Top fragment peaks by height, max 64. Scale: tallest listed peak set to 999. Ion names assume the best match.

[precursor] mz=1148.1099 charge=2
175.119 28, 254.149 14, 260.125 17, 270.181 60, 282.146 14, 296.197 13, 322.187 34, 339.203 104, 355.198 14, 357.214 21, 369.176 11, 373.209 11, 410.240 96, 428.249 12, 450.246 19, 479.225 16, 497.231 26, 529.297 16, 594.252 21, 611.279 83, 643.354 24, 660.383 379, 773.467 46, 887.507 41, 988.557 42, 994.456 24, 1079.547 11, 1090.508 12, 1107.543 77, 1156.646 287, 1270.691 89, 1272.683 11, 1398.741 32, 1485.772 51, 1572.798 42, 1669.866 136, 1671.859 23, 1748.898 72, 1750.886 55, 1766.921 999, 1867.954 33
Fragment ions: [(175.119, "y1"), (260.125, "SAT internal"), (270.181, "b2"), (282.146, "PPS internal"), (322.187, "y2"), (339.203, "b3-18"), (357.214, "b3"), (369.176, "PPSS internal"), (373.209, "LSAT internal"), (410.240, "b4-18"), (428.249, "b4"), (450.246, "y3"), (497.231, "PPSSQ internal"), (529.297, "b5"), (611.279, "PPSSQN internal"), (643.354, "y5-17"), (660.383, "y5"), (773.467, "y6"), (887.507, "y7"), (988.557, "y8"), (1156.646, "y10"), (1270.691, "y11"), (1398.741, "y12"), (1485.772, "y13"), (1572.798, "y14"), (1669.866, "y15"), (1748.898, "y16-18"), (1766.921, "y16"), (1867.954, "y17")]
Peptide: (+43.01)-LLSATPPSSQNPATNIPLQFR (fairly high)
Modified residues: carbamylation on the N-terminus
Elemental formula: C101H163N29O32
Theoretical neutral mass: 2294.2019 Da
Error: +1.5 ppm
Source protein: Neutrophilic granule protein (Ngp, O08692)
Taxon: Mus musculus
Residues the ladder does not order: L1-L2, P12-A13, P17-L18

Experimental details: Sample: Mus musculus. Sample details: strain: C57BL/6; material: knee joint cartilage; health: osteoarthritis (anterior cruciate ligament transection). Enzyme: trypsin. The peptides were measured on Q Exactive HF.